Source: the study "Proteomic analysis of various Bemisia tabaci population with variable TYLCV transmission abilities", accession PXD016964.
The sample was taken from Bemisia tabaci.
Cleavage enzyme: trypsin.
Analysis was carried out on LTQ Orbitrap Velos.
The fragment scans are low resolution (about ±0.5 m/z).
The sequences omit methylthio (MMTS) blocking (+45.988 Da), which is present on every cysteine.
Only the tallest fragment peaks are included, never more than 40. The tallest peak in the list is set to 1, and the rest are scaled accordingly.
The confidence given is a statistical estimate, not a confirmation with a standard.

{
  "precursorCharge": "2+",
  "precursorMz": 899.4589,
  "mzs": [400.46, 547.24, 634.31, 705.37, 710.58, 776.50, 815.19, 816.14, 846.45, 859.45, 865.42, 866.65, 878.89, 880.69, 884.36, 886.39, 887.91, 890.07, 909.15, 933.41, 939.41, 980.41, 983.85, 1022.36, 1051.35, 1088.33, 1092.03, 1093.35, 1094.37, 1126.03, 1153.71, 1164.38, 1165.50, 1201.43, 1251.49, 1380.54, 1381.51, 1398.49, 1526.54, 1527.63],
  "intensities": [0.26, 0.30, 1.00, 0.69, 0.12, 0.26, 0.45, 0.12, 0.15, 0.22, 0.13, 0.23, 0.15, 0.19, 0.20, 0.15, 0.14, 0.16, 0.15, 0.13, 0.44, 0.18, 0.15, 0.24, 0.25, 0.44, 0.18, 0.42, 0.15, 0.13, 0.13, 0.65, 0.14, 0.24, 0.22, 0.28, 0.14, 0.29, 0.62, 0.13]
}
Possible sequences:
- LILADALCYAASFQPR (secure)
Elemental formula: C81H128N20O22S2
Monoisotopic mass: 1796.8953 Da
Intensity explained: 66%
Bond coverage: 9 of 15
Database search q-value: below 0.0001
Precursor neutral mass: 1796.903 Da
Order not fixed by the main ion series: L1-A6, P15-R16
Peak identities:
547.24 → y4
634.31 → y5
705.37 → y6
776.50 → y7
939.41 → y8
1088.33 → y9
1201.43 → y10
710.58 → b7
859.45 → b8
1022.36 → b9
1093.35 → b10
1164.38 → b11
1251.49 → b12
1398.49 → b13
1526.54 → b14
1380.54 → b13-18
1094.37 → b10 iso1
1165.50 → b11 iso1
1381.51 → b13-18 iso1
1527.63 → b14 iso1